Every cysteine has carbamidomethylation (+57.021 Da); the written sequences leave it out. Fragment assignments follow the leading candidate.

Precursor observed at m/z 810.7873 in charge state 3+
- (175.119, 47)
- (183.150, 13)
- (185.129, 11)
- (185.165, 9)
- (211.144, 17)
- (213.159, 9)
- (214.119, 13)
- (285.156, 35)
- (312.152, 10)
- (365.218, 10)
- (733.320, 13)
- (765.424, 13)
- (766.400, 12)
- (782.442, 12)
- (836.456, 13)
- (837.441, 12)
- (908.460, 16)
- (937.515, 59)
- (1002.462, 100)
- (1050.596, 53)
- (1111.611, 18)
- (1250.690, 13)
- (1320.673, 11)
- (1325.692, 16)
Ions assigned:
- 175.12: y1 +R
- 765.42: y7
- 836.46: y8 +A
- 937.52: y9 +T
- 1050.60: y10 +L
- 1250.69: y12 +TV
Candidate sequences:
1. RVPRDETVLNTVLTAAYSVLGR (90%)
PTMs: none
Calculated monoisotopic mass: 2429.3391 Da
Bonds covered: 6 of 21
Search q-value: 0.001
Stretches of unproven order: R1-N10, T11-V12, A16-G21

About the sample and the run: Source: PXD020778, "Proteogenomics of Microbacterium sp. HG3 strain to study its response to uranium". Sample: Microbacterium sp. Conditions of this sample: strain: HG3. Digestion enzyme: trypsin. Measured on Q Exactive HF.